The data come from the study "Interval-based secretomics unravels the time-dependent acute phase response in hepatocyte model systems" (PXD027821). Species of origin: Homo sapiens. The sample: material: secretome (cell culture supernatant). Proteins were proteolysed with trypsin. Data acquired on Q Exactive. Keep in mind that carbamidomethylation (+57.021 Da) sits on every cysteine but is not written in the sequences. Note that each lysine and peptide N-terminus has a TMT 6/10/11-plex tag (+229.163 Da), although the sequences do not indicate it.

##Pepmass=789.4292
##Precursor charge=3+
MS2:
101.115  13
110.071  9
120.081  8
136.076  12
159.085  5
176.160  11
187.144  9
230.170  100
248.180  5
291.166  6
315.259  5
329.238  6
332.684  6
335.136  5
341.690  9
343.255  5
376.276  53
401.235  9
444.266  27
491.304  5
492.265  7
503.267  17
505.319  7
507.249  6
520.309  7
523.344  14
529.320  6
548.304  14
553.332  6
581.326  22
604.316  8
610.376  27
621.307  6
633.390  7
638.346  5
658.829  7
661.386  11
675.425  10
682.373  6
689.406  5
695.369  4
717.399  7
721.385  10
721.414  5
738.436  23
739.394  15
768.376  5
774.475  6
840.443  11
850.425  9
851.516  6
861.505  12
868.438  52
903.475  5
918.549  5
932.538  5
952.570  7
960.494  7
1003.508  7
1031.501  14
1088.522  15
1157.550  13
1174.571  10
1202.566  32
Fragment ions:
y1 376.276
y2 523.344
y3 610.376
y4 738.436
y5 851.516
y6 952.570
b1 329.238
b2 444.266
b3 581.326
b3++ 291.166
b4 682.373
b4++ 341.690
b5 739.394
b6 868.438
b7 1031.501
b8 1088.522
b9 1202.566
y4-NH3 721.414
b4-H2O++ 332.684
b5-H2O 721.385
b6-H2O 850.425
b7-H2O++ 507.249
a3 553.332
a6 840.443
a7 1003.508
a9 1174.571
internal-YGN 335.136
immonium H 110.071
immonium F 120.081
immonium Y 136.076
cleaved tag 230.170
Possible identities:
1. VDHTGEYGNLVTIQSFK, probability 99%
Modifications: only the fixed ones | Precursor error: -1.1 ppm | Share of listed intensity explained: 68% | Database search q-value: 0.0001 | Protein: Serine-protein kinase ATM (ATM, Q13315) | Protein positions: 2671-2687 | Observed mass: 2365.266 Da | Residues whose order the peaks leave open: L10-V11